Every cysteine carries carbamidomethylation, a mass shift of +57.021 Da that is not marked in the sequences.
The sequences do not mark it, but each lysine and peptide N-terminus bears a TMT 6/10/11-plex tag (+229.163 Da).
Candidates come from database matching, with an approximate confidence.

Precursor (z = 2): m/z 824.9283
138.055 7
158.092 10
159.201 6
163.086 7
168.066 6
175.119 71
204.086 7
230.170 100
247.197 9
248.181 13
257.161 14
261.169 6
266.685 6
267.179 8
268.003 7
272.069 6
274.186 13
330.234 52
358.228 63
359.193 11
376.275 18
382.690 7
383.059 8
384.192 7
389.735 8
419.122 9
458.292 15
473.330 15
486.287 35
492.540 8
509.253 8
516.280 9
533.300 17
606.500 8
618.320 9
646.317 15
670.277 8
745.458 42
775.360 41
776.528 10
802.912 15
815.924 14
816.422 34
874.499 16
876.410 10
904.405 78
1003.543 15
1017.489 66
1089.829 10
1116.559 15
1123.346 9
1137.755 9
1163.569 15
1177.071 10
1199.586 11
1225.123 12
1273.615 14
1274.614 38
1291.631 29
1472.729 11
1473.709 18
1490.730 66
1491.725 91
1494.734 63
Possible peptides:
1. QQCEELVTGTVR (confidence 0.99)
Modifications: only the fixed ones
Calculated monoisotopic mass: 1647.8453 Da
Backbone bonds with an ion: 10 of 11
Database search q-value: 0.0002
Protein's organism: Homo sapiens
Annotation:
158.092 y1-NH3+
175.119 y1+
230.170 tag ion
257.161 y2-NH3+
274.186 y2+
330.234 a1+
358.228 b1+
359.193 internal-VTGT
419.122 internal-CEE
458.292 a2+
486.287 b2+
516.280 y5-NH3+
533.300 y5+
618.320 a3+
646.317 b3+
745.458 y7+
775.360 b4+
815.924 prec-H2O++
816.422 prec-NH3++
874.499 y8+
876.410 a5+
904.405 b5+
1003.543 y9+
1017.489 b6+
1116.559 b7+
1163.569 y10+
1199.586 b8-H2O+
1273.615 y11-H2O+
1274.614 b9+
1291.631 y11+

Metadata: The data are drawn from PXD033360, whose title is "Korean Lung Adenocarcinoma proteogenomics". This one is from Homo sapiens. The sample: material: lung tissue; clinical group: never-smoker lung adenocarcinoma without EGFR or ALK alteration; extract: tryptic peptides, high-pH reversed-phase fraction, global proteome; fraction: 16. Protease used: trypsin. The fragmentation method was HCD, and the measurements were made on Q Exactive.